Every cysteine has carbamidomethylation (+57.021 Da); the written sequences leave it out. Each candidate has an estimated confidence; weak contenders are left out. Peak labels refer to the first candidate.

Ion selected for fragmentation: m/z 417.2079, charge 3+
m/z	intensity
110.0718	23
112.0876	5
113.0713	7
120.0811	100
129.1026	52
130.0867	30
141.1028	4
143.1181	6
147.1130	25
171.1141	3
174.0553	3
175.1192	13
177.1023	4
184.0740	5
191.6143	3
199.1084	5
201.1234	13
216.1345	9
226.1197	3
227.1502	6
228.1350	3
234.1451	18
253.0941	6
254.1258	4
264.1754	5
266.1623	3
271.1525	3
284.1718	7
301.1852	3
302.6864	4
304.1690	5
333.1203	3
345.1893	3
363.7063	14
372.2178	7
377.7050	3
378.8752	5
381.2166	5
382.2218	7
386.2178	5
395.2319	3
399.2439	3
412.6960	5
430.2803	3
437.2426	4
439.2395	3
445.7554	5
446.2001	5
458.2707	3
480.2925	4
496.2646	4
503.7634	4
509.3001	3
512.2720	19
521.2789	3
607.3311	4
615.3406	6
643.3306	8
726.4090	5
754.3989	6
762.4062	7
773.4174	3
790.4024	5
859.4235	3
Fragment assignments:
147.1130	y1 +K
234.1451	y2 +S
381.2166	y3 +F
399.2439	b3 +KNR
129.1026	y1-H2O
130.0867	y1-NH3
216.1345	y2-H2O
512.2720	y9-H3PO4^2+
226.1197	b2-NH3
113.0713	b2-H2O^2+
382.2218	b3-NH3
191.6143	b3-NH3^2+
480.2925	b4-H2O
284.1718	b5-H3PO4^2+
386.2178	b7-H3PO4^2+
271.1525	int(NR)
112.0876	imm(R-NH3)
120.0811	imm(F)
ID: KNRVS(ph)GFFSK
Certainty: 99%
Not ruled out: none
Intensity explained: 55%
Stretches of unproven order: K1-R3, V4-F7

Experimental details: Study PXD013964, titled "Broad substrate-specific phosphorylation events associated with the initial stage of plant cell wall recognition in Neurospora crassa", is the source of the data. Sample origin: Neurospora crassa. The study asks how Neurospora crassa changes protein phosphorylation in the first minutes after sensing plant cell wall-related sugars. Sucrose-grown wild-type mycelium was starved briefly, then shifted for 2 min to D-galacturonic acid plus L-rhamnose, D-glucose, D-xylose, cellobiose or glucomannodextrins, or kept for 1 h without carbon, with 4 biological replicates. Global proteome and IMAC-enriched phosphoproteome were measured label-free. The instrument used was Q Exactive.